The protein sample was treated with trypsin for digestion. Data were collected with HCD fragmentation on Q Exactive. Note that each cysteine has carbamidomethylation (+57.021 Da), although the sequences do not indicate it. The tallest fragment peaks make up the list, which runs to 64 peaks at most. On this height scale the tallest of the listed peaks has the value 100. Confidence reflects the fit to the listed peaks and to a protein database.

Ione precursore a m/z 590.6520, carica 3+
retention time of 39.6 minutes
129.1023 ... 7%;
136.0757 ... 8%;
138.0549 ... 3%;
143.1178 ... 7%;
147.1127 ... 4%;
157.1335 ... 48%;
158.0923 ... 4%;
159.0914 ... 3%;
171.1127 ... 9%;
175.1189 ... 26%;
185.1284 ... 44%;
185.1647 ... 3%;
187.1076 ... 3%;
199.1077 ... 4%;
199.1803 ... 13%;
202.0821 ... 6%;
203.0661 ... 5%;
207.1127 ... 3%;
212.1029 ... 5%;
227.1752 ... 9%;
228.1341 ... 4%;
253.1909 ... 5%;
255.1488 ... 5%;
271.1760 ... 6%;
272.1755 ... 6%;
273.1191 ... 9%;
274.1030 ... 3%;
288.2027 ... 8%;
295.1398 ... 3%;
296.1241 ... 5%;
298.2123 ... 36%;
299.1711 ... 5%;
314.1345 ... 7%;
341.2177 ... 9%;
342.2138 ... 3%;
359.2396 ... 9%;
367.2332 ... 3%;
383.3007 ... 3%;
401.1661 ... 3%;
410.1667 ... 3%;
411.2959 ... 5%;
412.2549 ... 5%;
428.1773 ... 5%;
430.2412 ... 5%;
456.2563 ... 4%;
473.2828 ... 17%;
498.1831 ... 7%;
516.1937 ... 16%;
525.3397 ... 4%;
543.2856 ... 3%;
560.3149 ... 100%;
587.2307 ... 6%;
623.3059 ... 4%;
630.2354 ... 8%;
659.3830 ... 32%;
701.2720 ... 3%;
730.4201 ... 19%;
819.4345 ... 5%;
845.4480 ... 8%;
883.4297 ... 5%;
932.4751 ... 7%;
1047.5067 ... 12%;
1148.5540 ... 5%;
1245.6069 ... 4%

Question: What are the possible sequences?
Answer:
- AILINPTDSDAVSNAIR | 99%

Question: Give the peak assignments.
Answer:
| m/z | ion |
|---|---|
| 175.1189 | y1 |
| 288.2027 | y2 |
| 359.2396 | y3 |
| 473.2828 | y4 |
| 560.3149 | y5 |
| 659.3830 | y6 |
| 730.4201 | y7 |
| 845.4480 | y8 |
| 932.4751 | y9 |
| 1047.5067 | y10 |
| 1148.5540 | y11 |
| 1245.6069 | y12 |
| 623.3059 | y12 2+ |
| 185.1284 | b2 |
| 298.2123 | b3 |
| 411.2959 | b4 |
| 525.3397 | b5 |
| 158.0923 | y1-NH3 |
| 271.1760 | y2-NH3 |
| 342.2138 | y3-NH3 |
| 456.2563 | y4-NH3 |
| 543.2856 | y5-NH3 |
| 157.1335 | a2 |
| 383.3007 | a4 |
| 143.1178 | internal AV-CO |
| 171.1127 | internal AV |
| 187.1076 | internal VS |
| 199.1077 | internal PT |
| 199.1803 | internal IL-CO |
| 202.0821 | internal SN |
| 203.0661 | internal DS |
| 212.1029 | internal NP |
| 227.1752 | internal IL |
| 228.1341 | internal IN |
| 273.1191 | internal SNA |
| 274.1030 | internal SDA |
| 296.1241 | internal PTD-H2O |
| 299.1711 | internal NAI |
| 314.1345 | internal PTD |
| 341.2177 | internal LIN |
| 401.1661 | internal PTDS |
| 428.1773 | internal NPTD |
| 516.1937 | internal PTDSD |
| 587.2307 | internal PTDSDA |

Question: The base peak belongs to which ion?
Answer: The peak at m/z 560.3149 is y5: the last 5 residues (SNAIR), charge 1+.

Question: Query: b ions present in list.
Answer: b2, b3, b4 and b5.